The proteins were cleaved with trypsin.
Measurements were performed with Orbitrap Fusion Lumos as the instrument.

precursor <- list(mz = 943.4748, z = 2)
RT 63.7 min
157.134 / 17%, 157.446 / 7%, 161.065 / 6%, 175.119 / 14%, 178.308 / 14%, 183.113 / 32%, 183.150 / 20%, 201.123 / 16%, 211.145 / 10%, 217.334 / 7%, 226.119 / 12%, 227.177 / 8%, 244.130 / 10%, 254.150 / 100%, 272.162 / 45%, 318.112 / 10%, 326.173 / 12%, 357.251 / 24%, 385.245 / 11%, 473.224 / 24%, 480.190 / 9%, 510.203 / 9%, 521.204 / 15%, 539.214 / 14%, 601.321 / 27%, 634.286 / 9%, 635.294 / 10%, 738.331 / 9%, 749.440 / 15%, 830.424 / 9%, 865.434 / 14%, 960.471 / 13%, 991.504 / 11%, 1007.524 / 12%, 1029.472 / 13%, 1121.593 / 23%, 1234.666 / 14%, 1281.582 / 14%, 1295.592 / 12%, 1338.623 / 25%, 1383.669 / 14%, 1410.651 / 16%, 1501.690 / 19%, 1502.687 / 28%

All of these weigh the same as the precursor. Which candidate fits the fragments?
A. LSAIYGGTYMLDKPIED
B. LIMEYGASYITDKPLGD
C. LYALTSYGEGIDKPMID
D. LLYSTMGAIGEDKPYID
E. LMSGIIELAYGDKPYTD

Candidate A. How many b and y ions does each candidate match? 8 for A, 1 for B, 0 for C, 2 for D and 2 for E.

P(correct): 0.99
Identified fragments: b3-H2O at 254.150 | b3 at 272.162 | b2-H2O at 183.113 | y13 13C at 1502.687 | y5 at 601.321 | y12 at 1338.623 | a4 at 357.251 | y4 at 473.224 | internal-PI-CO at 183.150 | y13 at 1501.690 | b2 at 201.123 | y8 at 960.471 | b4 at 385.245 | internal-PI at 211.145 | internal-DK at 244.130